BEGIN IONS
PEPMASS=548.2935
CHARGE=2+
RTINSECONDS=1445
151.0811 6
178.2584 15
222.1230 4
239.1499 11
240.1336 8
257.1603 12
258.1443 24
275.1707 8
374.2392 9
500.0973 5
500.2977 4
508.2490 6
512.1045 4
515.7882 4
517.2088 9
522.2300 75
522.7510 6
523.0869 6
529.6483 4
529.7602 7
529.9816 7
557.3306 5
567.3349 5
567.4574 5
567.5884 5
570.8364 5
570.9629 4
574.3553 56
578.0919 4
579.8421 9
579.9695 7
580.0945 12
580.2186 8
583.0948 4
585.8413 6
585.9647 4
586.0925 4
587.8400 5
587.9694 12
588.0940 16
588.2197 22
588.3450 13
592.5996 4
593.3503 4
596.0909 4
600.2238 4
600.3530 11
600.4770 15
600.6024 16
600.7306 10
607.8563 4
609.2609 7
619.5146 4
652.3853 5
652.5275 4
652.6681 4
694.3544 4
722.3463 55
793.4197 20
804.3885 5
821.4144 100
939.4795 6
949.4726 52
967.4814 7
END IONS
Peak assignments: 257.1603 y2-H2O | 258.1443 y2-NH3 | 275.1707 y2 | 374.2392 y3 | 522.2300 b4 | 557.3306 y5-NH3 | 574.3553 y5 | 609.2609 b5 | 694.3544 a6 | 722.3463 b6 | 793.4197 a7 | 804.3885 b7-NH3 | 821.4144 b7 | 939.4795 y8 | 949.4726 b8
Best candidate: RYSDSLVQK
Match confidence: 0.99
Mods: none; Cleavages seen: 6 of 8; Source protein: DNA mismatch repair protein Msh6 (MSH6, P52701); Position in protein: 468-476; Protein's organism: Homo sapiens; Observed mass: 1094.572 Da

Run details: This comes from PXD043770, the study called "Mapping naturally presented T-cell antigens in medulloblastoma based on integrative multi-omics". Organism of origin: Homo sapiens. Experimental condition: material: brain tumor tissue; clinical group: medulloblastoma; extract: HLA class I immunoprecipitation (W6/32). Undigested sample; no protease applied. Which instrument and fragmentation? Orbitrap Fusion Lumos and CID.